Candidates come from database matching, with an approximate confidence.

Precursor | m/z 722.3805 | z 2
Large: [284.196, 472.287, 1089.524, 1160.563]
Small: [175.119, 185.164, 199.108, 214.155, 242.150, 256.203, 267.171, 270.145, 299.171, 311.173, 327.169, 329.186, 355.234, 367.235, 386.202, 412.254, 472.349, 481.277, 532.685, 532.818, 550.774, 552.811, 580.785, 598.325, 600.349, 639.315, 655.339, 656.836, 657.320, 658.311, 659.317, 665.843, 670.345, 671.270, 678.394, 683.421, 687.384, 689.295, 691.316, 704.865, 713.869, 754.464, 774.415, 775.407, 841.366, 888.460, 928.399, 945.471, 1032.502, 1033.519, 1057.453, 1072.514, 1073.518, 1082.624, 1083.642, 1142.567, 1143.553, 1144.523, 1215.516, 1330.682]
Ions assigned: y1 +R = 175.119 | y4 +PSL = 472.287 | y5 +Q = 600.349 | y6 +S = 687.384 | y7 +S = 774.415 | y8 +N = 888.460 | y9 +G = 945.471 | y10 +S = 1032.502 | y11 +G = 1089.524 | y12 +A = 1160.563 | y12^2+ = 580.785 | b2 +[Acetyl]-IK = 284.196 | b3 +A = 355.234 | b4 +G = 412.254 | b7 +SGN = 670.345 | y11-NH3 = 1072.514 | y12-H2O = 1142.567 | y12-NH3 = 1143.553 | b2-NH3 = 267.171 | b5-H2O = 481.277 | b7-NH3^2+ = 327.169 | a2 = 256.203 | precursor-NH3^2+ = 713.869 | y11-NH3 isotope = 1073.518
ID: [Acetyl]-IKAGSGNSSQPSLR (fair); IK[Acetyl]AGSGNSSQPSLR (speculative)
Too few site-determining ions to place the modification firmly.
Organism: Homo sapiens | Measured neutral mass: 1442.746 Da

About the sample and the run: Sample source (organism): Homo sapiens. A COFRADIC protocol is applied to enrich ubiquitinated peptides from a native human Jurkat cell lysate and map endogenous ubiquitination sites without tagged ubiquitin or remnant antibodies. A single lysate was processed and its COFRADIC fractions were analysed separately by LC-MS/MS. Sample conditions: run type: fraction series; strain: Jurkat; material: cell lysate; extract: ubiquitinated peptides (COFRADIC enrichment); method: Q Exactive. Proteolysis was carried out with trypsin. Note that fragmentation was by HCD.